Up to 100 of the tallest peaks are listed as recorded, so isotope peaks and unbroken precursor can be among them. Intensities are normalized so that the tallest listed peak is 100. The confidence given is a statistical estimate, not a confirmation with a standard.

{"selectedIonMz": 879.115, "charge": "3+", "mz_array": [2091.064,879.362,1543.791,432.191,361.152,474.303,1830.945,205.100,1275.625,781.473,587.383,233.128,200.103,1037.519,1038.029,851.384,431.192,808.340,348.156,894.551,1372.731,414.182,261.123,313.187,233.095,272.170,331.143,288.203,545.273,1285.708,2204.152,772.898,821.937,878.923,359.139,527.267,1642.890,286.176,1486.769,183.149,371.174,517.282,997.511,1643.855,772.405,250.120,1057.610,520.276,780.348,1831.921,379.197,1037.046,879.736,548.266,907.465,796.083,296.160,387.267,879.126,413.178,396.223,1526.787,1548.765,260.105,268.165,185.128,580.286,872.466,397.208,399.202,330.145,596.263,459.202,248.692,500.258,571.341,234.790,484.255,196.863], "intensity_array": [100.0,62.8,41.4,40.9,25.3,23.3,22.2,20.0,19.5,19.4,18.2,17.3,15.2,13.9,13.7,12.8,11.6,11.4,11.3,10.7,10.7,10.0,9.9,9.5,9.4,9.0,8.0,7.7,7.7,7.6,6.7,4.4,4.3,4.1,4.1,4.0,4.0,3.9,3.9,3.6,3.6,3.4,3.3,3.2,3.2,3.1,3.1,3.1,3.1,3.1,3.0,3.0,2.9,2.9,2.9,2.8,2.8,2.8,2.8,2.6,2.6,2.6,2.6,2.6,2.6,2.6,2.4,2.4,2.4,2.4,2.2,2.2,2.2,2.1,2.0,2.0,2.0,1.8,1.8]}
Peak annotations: 2091.064 is y18 | 1543.791 is y13 | 432.191 is b4 | 361.152 is b3 | 474.303 is y4 | 1830.945 is y16 | 205.100 is a2 | 781.473 is y6 | 587.383 is y5 | 233.128 is int. PY-CO | 200.103 is int. QA | 1037.519 is y18-NH3++ | 1038.029 is y18-NH3++ iso1 | 348.156 is int. PYS | 894.551 is y7 | 1372.731 is y11 | 414.182 is b4-H2O | 261.123 is int. PY | 313.187 is int. QAL | 233.095 is b2 | 331.143 is int. MQA | 288.203 is y2 | 545.273 is b5 | 1285.708 is y10 | 2204.152 is y19 | 821.937 is y14++ | 527.267 is b5-H2O | 1642.890 is y14 | 1486.769 is y12 | 517.282 is a5 | 997.511 is y17++ | 772.405 is y13++ | 1057.610 is y8 | 1037.046 is y18-H2O++ | 907.465 is y16-NH3++ | 387.267 is y3 | 1526.787 is y13-NH3 | 260.105 is int. MQ | 185.128 is int. AL | 872.466 is y15++ | 330.145 is int. PYS-H2O
Putative peptide: TMQALPYSTVGNSNNYLH[Carbamidomethyl]LSVLR (90%)
Monoisotopic mass: 2634.3224 Da | Share of listed intensity explained: 71% | Cleavages seen: 19 of 22 | Protein match: Complement C3 (C3, P01024) | Species: Homo sapiens | Observed mass: 2634.323 Da | Residues the ladder does not order: T1-M2, L22-R23

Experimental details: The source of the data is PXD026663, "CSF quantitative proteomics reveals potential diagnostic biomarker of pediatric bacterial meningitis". Origin (species): Homo sapiens. Recorded for this sample: material: cerebrospinal fluid. Proteins were digested with trypsin. Instrument used: Q Exactive. Fragments with a clear isotope pattern were recalculated as singly charged ions.